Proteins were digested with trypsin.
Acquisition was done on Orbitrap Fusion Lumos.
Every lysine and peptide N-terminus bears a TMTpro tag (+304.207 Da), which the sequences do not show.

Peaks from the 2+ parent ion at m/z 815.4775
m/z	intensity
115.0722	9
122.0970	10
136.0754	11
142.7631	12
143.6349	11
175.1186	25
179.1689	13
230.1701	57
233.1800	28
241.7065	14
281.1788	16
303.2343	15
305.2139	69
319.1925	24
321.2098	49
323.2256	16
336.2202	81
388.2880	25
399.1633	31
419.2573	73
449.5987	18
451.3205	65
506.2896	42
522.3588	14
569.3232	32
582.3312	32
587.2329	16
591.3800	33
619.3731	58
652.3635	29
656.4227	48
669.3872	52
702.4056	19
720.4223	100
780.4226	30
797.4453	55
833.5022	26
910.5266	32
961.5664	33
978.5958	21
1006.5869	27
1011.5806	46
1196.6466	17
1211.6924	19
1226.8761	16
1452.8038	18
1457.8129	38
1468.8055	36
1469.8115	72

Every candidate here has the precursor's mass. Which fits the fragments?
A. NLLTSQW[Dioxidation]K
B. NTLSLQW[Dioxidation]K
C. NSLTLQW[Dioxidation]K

Answer C: NSLTLQW[Dioxidation]K. Matched b and y ions by option: 7 for A, 9 for B and 12 for C.

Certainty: 0.90
Assignments: b(4) 720.4223, b(1) 419.2573, cleaved tag 305.2139, y(1) 451.3205, b(3) 619.3731, y(3) 797.4453, y(2) 669.3872, y(5) 1011.5806, b(2) 506.2896, a(3) 591.3800, b(6) 961.5664, y(4) 910.5266, y(3)-NH3 780.4226, y(2)-NH3 652.3635, b(5) 833.5022, y(7) 1211.6924, b(4)-H2O 702.4056